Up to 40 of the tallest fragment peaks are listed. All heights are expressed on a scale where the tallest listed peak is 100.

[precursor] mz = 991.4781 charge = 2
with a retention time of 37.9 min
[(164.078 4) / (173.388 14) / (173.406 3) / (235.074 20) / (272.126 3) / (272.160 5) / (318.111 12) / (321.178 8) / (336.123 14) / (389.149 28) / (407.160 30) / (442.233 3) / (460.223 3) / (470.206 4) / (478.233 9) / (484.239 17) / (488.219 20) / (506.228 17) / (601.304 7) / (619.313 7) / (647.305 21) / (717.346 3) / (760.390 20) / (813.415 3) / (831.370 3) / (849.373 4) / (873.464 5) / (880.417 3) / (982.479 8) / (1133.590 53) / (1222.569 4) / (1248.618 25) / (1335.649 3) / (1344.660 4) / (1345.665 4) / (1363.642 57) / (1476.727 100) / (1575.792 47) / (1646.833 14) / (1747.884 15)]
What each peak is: 321.18 (y3), 484.24 (y4), 647.31 (y5), 760.39 (y6), 873.46 (y7), 1133.59 (y9), 1248.62 (y10), 1363.64 (y11), 1476.73 (y12), 1575.79 (y13), 1646.83 (y14), 1747.88 (y15), 235.07 (b2), 336.12 (b3), 407.16 (b4), 506.23 (b5), 619.31 (b6), 849.37 (b8), 1222.57 (b11), 1335.65 (b12), 272.13 (b3-CH4SO), 318.11 (b3-H2O), 389.15 (b4-H2O), 442.23 (b5-CH4SO), 488.22 (b5-H2O), 601.30 (b6-H2O), 478.23 (a5), 982.48 (precursor-H2O^2+), 272.16 (int. TAV), 813.42 (int. PYILYY)
Candidate: SM[Oxidation]TAVLDDPYILYYSSK (confident)
Elemental formula: C90H136N18O30S; Precursor error: +1.3 ppm; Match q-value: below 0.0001; Protein: Chaperonin GroEL (groL2, A0A0D8FWT3); Position in protein: 208-224; Precursor neutral mass: 1980.942 Da; Termini: one end was not made by the enzyme; Stretches of unproven order: S1-M2, P9-Y10, S15-K17

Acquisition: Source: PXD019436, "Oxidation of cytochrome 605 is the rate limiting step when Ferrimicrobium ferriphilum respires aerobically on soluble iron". Sample from Ferrimicrobium acidiphilum DSM 19497. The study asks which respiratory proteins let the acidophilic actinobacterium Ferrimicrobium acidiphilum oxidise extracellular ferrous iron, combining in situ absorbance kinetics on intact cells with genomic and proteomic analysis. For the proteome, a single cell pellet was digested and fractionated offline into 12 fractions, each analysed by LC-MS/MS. Sample details: run type: fraction series; strain: DSM 19497; material: cells; fraction: basic reverse phase fraction 10. The digesting enzyme was trypsin. MS/MS on Orbitrap Fusion, fragmentation by HCD.